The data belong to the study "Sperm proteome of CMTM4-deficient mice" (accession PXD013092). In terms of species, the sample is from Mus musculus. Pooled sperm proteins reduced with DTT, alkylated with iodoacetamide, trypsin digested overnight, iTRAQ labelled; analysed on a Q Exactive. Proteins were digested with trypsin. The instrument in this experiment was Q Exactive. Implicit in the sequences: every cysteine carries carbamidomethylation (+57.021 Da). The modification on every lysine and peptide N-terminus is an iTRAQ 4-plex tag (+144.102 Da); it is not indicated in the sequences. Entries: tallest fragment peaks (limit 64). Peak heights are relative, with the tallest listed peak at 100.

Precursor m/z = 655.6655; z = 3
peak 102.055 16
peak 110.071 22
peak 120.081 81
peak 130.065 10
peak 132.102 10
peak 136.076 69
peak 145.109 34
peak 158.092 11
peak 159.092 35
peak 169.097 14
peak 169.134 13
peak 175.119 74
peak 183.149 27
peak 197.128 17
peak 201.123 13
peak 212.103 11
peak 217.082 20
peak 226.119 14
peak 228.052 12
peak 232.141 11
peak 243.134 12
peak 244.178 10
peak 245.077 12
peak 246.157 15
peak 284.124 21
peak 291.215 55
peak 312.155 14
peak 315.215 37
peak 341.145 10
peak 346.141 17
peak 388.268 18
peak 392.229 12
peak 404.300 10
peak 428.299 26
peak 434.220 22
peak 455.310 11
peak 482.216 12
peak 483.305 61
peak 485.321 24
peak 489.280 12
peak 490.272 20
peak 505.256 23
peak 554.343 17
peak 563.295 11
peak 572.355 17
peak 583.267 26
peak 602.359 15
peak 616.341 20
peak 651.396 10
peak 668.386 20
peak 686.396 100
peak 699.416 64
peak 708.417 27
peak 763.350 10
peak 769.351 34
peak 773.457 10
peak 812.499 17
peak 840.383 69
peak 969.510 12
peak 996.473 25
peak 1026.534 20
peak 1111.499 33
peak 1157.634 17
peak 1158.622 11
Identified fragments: 175.119 [y(1) +R] | 482.216 [y(3) +CF] | 583.267 [y(4) +T] | 769.351 [y(5) +W] | 840.383 [y(6) +A] | 996.473 [y(8) +GV] | 1111.499 [y(9) +D] | 315.215 [b(2) +GL] | 428.299 [b(3) +L] | 485.321 [b(4) +G] | 572.355 [b(5) +S] | 686.396 [b(6) +N] | 969.510 [b(9) +PAD] | 1026.534 [b(10) +G] | 158.092 [y(1)-NH3] | 554.343 [b(5)-H2O] | 668.386 [b(6)-H2O] | 169.097 [int(PA)] | 212.103 [int(NP)] | 284.124 [int(PAD)] | 341.145 [int(PADG)] | 120.081 [F immonium] | 159.092 [W immonium] | 145.109 [tag ion]
Candidate sequences:
1) GLLGSNPADGVAWTCFR | firm, 99%
Modified residues: only the fixed ones
Chemical formula: C84[13C]3H133N24[15N]O25S
Calculated monoisotopic mass: 1963.9696 Da
Bond coverage: 13 of 16
Observed mass: 1963.975 Da
Residues the ladder does not order: G1-L2, P7-A8, C15-F16